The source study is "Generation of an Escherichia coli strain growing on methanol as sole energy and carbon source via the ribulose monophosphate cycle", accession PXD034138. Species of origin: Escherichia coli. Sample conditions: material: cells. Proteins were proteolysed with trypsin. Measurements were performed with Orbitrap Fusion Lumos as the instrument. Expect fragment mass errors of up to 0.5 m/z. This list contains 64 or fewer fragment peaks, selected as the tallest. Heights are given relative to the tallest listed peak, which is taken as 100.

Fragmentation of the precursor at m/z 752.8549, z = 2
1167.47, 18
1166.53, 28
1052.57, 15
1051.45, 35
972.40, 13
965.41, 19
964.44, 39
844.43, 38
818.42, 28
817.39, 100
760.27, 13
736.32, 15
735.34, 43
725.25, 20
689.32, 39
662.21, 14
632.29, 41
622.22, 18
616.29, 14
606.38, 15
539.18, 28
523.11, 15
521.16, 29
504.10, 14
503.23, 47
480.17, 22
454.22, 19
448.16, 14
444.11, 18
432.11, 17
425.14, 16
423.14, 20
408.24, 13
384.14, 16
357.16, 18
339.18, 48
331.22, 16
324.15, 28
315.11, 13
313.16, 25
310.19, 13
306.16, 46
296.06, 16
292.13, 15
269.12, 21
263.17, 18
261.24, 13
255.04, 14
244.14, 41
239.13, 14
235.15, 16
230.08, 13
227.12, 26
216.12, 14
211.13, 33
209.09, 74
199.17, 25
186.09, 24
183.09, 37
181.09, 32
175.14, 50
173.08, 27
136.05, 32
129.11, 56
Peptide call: [Gln->pyro-Glu]-QVQDSFGKEAQER
Est. probability: 99%
Theoretical neutral mass: 1503.6954 Da
Precursor error: -0.1 ppm
Cleavages seen: 10 of 12
Source protein: DNA recombination protein RmuC (rmuC, P0AG72)
Observed mass: 1503.695 Da
Order not shown by the fragments: Q1-V2, Q11-E12
Interpreted peaks: 175.14: y1 | 432.11: y3 | 503.23: y4 | 632.29: y5 | 760.27: y6 | 817.39: y7 | 964.44: y8 | 1051.45: y9 | 1166.53: y10 | 211.13: b2 | 339.18: b3 | 454.22: b4 | 523.11: b5-H2O | 183.09: a2 | 504.10: y4 iso1 | 818.42: y7 iso1 | 965.41: y8 iso1 | 1052.57: y9 iso1 | 1167.47: y10 iso1